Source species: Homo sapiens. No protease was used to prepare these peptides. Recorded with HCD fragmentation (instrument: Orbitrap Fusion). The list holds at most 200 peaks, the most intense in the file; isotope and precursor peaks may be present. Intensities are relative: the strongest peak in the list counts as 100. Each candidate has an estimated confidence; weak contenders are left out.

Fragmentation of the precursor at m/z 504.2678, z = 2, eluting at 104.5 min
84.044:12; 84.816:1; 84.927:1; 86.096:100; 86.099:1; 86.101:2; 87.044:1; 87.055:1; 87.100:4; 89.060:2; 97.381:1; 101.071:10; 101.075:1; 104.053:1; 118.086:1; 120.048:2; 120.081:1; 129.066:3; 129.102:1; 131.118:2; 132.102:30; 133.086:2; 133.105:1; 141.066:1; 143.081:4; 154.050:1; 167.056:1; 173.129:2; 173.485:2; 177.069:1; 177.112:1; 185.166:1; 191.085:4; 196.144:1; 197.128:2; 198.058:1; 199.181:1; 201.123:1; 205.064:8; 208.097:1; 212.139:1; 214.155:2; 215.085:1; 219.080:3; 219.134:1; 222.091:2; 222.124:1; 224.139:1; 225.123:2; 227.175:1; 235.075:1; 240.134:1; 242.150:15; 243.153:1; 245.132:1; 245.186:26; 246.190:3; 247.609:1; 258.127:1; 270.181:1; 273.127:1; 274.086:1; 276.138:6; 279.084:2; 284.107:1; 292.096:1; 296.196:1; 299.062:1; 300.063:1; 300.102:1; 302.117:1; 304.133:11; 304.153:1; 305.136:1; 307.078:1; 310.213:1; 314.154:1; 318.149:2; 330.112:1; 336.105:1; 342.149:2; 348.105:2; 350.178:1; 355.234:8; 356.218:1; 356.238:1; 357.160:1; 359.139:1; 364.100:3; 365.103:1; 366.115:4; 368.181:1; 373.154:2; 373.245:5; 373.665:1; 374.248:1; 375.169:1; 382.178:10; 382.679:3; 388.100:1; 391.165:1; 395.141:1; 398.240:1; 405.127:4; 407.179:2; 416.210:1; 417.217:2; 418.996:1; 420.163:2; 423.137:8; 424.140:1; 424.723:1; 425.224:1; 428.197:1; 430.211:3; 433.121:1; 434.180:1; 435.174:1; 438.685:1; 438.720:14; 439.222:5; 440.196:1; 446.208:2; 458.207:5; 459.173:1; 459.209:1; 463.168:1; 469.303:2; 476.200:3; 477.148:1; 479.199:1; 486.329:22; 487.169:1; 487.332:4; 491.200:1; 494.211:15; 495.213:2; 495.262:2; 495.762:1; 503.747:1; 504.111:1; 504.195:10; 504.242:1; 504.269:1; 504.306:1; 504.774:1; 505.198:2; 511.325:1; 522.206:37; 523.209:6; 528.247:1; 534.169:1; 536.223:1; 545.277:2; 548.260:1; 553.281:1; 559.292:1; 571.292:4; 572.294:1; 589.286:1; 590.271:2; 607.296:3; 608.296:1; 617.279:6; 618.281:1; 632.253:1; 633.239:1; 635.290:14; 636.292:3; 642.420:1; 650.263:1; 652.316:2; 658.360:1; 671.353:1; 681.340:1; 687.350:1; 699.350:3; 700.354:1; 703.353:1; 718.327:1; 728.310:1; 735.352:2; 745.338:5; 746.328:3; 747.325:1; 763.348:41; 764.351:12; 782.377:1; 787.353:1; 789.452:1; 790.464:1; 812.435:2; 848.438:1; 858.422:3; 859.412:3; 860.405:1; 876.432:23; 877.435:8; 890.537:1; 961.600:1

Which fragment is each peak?
132.102 (y1), 245.186 (y2), 373.245 (y3), 486.329 (y4), 642.420 (y6), 789.452 (y7), 219.080 (b2), 366.115 (b3), 423.137 (b4), 522.206 (b5), 635.290 (b6), 763.348 (b7), 876.432 (b8), 227.175 (y2-H2O), 355.234 (y3-H2O), 356.218 (y3-NH3), 469.303 (y4-NH3), 302.117 (b3-CH4SO), 348.105 (b3-H2O), 359.139 (b4-CH4SO), 405.127 (b4-H2O), 458.207 (b5-CH4SO), 571.292 (b6-CH4SO), 617.279 (b6-H2O), 699.350 (b7-CH4SO), 745.338 (b7-H2O), 746.328 (b7-NH3), 812.435 (b8-CH4SO), 858.422 (b8-H2O), 859.412 (b8-NH3), 191.085 (a2), 395.141 (a4), 494.211 (a5), 607.296 (a6), 735.352 (a7), 848.438 (a8), 495.262 (precursor-H2O²⁺), 504.269 (precursor²⁺), 177.069 (int. M[+15.9949]G-CO), 205.064 (int. M[+15.9949]G), 214.155 (int. LQ-CO), 242.150 (int. LQ), 270.181 (int. GVL), 279.084 (int. MM[+15.9949]), 304.133 (int. M[+15.9949]GV), 336.105 (int. MM[+15.9949]G), 398.240 (int. GVLQ), 417.217 (int. M[+15.9949]GVL), 435.174 (int. MM[+15.9949]GV), 84.044 (Imm-Q-NH3), 86.096 (Imm-L/I), 101.071 (Imm-Q), 104.053 (Imm-M), 133.105 (y1 isotope), 243.153 (int. LQ isotope), 246.190 (y2 isotope), 305.136 (int. M[+15.9949]GV isotope), 356.238 (y3-H2O isotope), 374.248 (y3 isotope), 424.140 (b4 isotope), 459.209 (b5-CH4SO isotope), 487.332 (y4 isotope), 495.213 (a5 isotope), 495.762 (precursor-H2O²⁺ isotope), 504.774 (precursor²⁺ isotope), 523.209 (b5 isotope), 572.294 (b6-CH4SO isotope), 608.296 (a6 isotope), 618.281 (b6-H2O isotope), 636.292 (b6 isotope), 700.354 (b7-CH4SO isotope), 747.325 (b7-NH3 isotope), 764.351 (b7 isotope), 877.435 (b8 isotope)

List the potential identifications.
  SMM[+15.9949]GVLQLL, strong
  SM[+15.9949]MGVLQLL, very weak
Too few site-determining ions to place the modification firmly.

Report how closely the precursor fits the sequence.
The theoretical value, m/z 504.2668, yields a relative error of +1.9 ppm.

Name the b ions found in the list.
b2, b3, b4, b5, b6, b7 and b8.

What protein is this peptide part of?
Ceramide synthase 2 (CERS2, Q96G23), residues 307 to 315.